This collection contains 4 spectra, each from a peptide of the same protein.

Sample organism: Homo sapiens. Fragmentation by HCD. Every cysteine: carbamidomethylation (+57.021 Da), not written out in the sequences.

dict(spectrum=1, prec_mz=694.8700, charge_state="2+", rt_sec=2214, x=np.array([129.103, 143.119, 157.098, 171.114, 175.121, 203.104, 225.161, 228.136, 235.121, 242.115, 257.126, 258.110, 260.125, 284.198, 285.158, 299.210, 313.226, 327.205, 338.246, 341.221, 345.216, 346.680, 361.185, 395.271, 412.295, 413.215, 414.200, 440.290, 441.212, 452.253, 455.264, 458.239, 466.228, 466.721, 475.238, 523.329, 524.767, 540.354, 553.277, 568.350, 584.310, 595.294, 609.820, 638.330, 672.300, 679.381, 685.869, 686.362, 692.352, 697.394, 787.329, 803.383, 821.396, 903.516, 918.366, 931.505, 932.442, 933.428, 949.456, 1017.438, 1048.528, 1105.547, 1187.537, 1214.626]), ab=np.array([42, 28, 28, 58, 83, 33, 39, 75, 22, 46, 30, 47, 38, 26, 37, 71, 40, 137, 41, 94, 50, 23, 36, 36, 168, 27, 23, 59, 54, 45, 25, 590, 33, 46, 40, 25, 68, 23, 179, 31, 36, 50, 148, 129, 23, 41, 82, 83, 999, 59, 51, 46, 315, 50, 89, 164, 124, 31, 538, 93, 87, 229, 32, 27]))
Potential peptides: {"LGLGVQEPHPGER": 0.90}
Interpreted peaks: 175.121 = y1, 361.185 = y3, 458.239 = y4, 595.294 = y5, 692.352 = y6, 346.680 = y6^2+, 821.396 = y7, 949.456 = y8, 1048.528 = y9, 524.767 = y9^2+, 1105.547 = y10, 553.277 = y10^2+, 609.820 = y11^2+, 638.330 = y12^2+, 171.114 = b2, 284.198 = b3, 341.221 = b4, 440.290 = b5, 568.350 = b6, 697.394 = b7, 931.505 = b9, 1214.626 = b12, 441.212 = y4-NH3, 803.383 = y7-H2O, 466.228 = y8-H2O^2+, 466.721 = y8-NH3^2+, 679.381 = b7-H2O, 143.119 = a2, 313.226 = a4, 412.295 = a5, 540.354 = a6, 903.516 = a9, 685.869 = parent-H2O^2+, 686.362 = parent-NH3^2+, 129.103 = internal GV-CO, 157.098 = internal GV, 228.136 = internal VQ, 235.121 = internal PH, 258.110 = internal QE, 285.158 = internal GVQ, 327.205 = internal GLGV, 414.200 = internal GVQE

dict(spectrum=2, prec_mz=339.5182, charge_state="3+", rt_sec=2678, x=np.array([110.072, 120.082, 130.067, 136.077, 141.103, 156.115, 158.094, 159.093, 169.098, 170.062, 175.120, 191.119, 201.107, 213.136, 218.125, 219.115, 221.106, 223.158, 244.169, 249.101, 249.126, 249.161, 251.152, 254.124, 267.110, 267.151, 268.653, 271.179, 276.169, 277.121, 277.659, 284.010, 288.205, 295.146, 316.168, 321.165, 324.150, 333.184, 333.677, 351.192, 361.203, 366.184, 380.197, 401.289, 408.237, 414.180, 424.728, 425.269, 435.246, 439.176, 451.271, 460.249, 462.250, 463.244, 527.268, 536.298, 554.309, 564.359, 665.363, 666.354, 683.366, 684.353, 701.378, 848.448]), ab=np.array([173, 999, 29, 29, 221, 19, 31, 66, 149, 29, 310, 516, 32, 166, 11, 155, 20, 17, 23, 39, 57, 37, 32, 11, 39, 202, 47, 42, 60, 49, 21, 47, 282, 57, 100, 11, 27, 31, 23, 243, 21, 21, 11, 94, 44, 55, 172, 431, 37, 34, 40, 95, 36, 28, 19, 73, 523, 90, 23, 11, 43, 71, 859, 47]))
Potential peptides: {"PAFFEHLR": 0.99}
Interpreted peaks: 175.120 = y1, 288.205 = y2, 425.269 = y3, 213.136 = y3^2+, 554.309 = y4, 277.659 = y4^2+, 701.378 = y5, 351.192 = y5^2+, 848.448 = y6, 424.728 = y6^2+, 460.249 = y7^2+, 169.098 = b2, 316.168 = b3, 158.094 = y1-NH3, 271.179 = y2-NH3, 408.237 = y3-NH3, 536.298 = y4-H2O, 268.653 = y4-H2O^2+, 683.366 = y5-H2O, 684.353 = y5-NH3, 141.103 = a2, 191.119 = internal AF-CO, 219.115 = internal AF, 223.158 = internal HL-CO, 249.101 = internal EH-H2O, 249.126 = internal FE-CO, 251.152 = internal HL, 267.110 = internal EH, 267.151 = internal FF-CO, 277.121 = internal FE, 295.146 = internal FF, 366.184 = internal AFF, 380.197 = internal EHL, 414.180 = internal FEH, 527.268 = internal FEHL, 110.072 = imm H, 120.082 = imm F

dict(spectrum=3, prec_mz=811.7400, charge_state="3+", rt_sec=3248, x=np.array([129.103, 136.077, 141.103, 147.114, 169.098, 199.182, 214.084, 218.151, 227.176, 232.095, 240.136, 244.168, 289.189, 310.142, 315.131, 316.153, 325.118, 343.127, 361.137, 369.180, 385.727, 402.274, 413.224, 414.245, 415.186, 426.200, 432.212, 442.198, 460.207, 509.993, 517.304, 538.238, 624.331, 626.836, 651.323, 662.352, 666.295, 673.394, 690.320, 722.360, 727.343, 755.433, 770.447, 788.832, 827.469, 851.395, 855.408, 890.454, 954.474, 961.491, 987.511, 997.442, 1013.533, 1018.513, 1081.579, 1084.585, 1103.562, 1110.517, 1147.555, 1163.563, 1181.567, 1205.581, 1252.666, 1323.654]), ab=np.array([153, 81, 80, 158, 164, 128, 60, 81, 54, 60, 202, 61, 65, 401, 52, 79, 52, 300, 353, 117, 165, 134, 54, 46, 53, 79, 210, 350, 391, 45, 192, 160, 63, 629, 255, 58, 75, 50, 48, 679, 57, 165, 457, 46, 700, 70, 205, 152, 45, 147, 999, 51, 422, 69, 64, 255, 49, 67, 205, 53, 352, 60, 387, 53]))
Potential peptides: {"SGSEVPPDPMLAPAAGEGPGVDLAAK": 0.99}
Interpreted peaks: 147.114 = y1, 218.151 = y2, 289.189 = y3, 402.274 = y4, 517.304 = y5, 673.394 = y7, 770.447 = y8, 385.727 = y8^2+, 827.469 = y9, 1013.533 = y11, 1252.666 = y14, 626.836 = y14^2+, 662.352 = y15^2+, 890.454 = y19^2+, 987.511 = y21^2+, 232.095 = b3, 361.137 = b4, 460.207 = b5, 997.442 = b10, 1110.517 = b11, 1181.567 = b12, 129.103 = y1-H2O, 214.084 = b3-H2O, 343.127 = b4-H2O, 442.198 = b5-H2O, 432.212 = a5, 141.103 = internal AP-CO, 169.098 = internal AP, 240.136 = internal APA, 310.142 = internal PPD, 315.131 = internal AGEG, 316.153 = internal SEV, 369.180 = internal PGVD, 413.224 = internal PMLA, 426.200 = internal PAAGE, 538.238 = internal PPDPM, 651.323 = internal PPDPML

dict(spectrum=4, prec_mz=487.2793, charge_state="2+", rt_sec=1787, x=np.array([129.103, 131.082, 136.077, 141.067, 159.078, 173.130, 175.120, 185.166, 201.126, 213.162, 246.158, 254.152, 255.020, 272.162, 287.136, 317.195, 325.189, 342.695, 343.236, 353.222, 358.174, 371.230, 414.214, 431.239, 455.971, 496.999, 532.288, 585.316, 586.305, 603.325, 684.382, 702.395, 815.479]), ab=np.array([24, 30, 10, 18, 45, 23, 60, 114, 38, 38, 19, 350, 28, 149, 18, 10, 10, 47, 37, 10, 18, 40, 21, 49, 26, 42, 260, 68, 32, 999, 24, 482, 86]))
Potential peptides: {"ASLVATNAAR": 0.99}
Interpreted peaks: 175.120 = y1, 246.158 = y2, 317.195 = y3, 431.239 = y4, 532.288 = y5, 603.325 = y6, 702.395 = y7, 815.479 = y8, 159.078 = b2, 272.162 = b3, 371.230 = b4, 414.214 = y4-NH3, 585.316 = y6-H2O, 684.382 = y7-H2O, 342.695 = y7-H2O^2+, 141.067 = b2-H2O, 254.152 = b3-H2O, 353.222 = b4-H2O, 131.082 = a2, 343.236 = a4, 173.130 = internal SL-CO, 185.166 = internal LV-CO, 201.126 = internal SL, 213.162 = internal LV, 287.136 = internal ATN, 358.174 = internal ATNA

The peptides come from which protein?
Nicotinate phosphoribosyltransferase (NAPRT, Q6XQN6).

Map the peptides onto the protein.
PAFFEHLR (90-97), ASLVATNAAR (145-154), SGSEVPPDPMLAPAAGEGPGVDLAAK (220-245), LGLGVQEPHPGER (257-269).

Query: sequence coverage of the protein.
Coverage: 57 of 538 residues, 11%.